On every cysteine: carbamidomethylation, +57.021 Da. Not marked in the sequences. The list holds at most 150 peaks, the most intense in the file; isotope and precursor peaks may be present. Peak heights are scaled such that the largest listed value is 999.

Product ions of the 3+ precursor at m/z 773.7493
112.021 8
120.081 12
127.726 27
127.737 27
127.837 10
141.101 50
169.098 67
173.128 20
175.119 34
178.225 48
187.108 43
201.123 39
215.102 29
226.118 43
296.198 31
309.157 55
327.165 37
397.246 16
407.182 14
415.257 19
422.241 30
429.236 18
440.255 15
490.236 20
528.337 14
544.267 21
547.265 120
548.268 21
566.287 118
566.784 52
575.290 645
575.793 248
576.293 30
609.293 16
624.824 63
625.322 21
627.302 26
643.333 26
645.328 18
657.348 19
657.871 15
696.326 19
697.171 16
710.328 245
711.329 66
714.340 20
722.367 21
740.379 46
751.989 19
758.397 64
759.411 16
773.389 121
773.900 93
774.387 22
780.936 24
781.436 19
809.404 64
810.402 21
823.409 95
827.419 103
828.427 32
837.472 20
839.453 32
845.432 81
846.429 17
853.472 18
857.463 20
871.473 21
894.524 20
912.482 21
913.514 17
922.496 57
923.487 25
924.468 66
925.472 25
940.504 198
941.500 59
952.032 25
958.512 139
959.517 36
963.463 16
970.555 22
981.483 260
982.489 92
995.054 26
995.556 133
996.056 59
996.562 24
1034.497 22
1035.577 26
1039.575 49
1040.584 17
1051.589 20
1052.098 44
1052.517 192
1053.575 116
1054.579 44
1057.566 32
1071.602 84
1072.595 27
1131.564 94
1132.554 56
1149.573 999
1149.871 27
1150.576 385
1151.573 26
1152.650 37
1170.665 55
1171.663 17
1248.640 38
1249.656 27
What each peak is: y1 +R (175.119) | y3 +WE (490.236) | y4 +G (547.265) | y5 +Y (710.328) | y6 +L (823.409) | y7 +T (924.468) | y8 +G (981.483) | y9 +A (1052.517) | y10 +P (1149.573) | y10++ (575.290) | y11 +V (1248.640) | y11++ (624.824) | b2 +LS (201.123) | b4 +LT (415.257) | b5 +L (528.337) | b7 +DD (758.397) | b8 +S (845.432) | b9 +L (958.512) | b10 +L (1071.602) | b11 +V (1170.665) | y8-H2O (963.463) | y9-H2O (1034.497) | y10-H2O (1131.564) | y10-H2O++ (566.287) | b3-H2O (296.198) | b4-H2O (397.246) | b7-H2O (740.379) | b8-H2O (827.419) | b9-H2O (940.504) | b10-H2O (1053.575) | b11-H2O (1152.650) | a2 (173.128) | internal PA-CO (141.101) | internal PA (169.098) | internal PAG (226.118) | internal PAGT (327.165) | internal DSLL (429.236) | y4 iso1 (548.268) | y10-H2O++ iso1 (566.784) | y10++ iso1 (575.793) | y10++ iso2 (576.293) | y11++ iso1 (625.322) | y5 iso1 (711.329) | b8-H2O iso1 (828.427) | b8 iso1 (846.429) | y7 iso1 (925.472) | b9-H2O iso1 (941.500) | b9 iso1 (959.517) | y8 iso1 (982.489) | b10-H2O iso1 (1054.579) | y10 iso1 (1150.576) | y10 iso2 (1151.573) | b11 iso1 (1171.663)
Potential peptides: {"LSLTLDDSLLVPAGTLYGWER": "99%"}
Mods: none
Theoretical neutral mass: 2318.2158 Da
Error: +4.4 ppm
Share of listed intensity explained: 75%
Backbone bonds with an ion: 16 of 20
Observed mass: 2318.226 Da
Stretches of unproven order: L1-S2, L3-T4, W19-E20

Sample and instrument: enzyme=trypsin. Mass spectrometer: Orbitrap Fusion Lumos. Fragmentation method: HCD.